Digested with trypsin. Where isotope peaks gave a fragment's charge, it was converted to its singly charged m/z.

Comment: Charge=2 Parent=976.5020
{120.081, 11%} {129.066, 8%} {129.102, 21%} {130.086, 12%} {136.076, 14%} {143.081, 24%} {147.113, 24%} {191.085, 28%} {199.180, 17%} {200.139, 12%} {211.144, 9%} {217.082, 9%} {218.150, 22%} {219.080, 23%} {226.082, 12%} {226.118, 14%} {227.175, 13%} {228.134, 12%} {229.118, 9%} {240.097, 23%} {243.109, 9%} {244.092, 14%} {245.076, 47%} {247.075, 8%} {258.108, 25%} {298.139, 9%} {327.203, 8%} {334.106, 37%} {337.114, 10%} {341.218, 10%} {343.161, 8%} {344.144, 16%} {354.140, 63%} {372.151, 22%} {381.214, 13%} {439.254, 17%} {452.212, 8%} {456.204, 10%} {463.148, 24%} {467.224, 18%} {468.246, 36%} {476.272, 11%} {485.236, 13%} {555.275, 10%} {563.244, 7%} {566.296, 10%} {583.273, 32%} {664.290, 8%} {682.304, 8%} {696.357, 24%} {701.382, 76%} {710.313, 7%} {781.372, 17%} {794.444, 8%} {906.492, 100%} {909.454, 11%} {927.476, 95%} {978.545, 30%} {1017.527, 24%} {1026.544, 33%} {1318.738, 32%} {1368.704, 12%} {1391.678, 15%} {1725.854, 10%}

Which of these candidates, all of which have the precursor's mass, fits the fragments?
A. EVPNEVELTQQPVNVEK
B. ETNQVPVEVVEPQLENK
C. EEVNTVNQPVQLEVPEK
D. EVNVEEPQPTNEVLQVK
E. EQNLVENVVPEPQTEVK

Candidate E, EQNLVENVVPEPQTEVK.

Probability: 0.99
Peak annotations: 147.11 -> y1, 476.27 -> y4, 701.38 -> y6, 927.48 -> y8, 1026.54 -> y9, 1368.70 -> y12, 258.11 -> b2, 372.15 -> b3, 485.24 -> b4, 129.10 -> y1-H2O, 130.09 -> y1-NH3, 240.10 -> b2-H2O, 354.14 -> b3-H2O, 467.22 -> b4-H2O, 566.30 -> b5-H2O, 327.20 -> int NLV, 343.16 -> int VEN, 452.21 -> int PEPQ, 555.28 -> int PQTEV, 682.30 -> int PEPQTE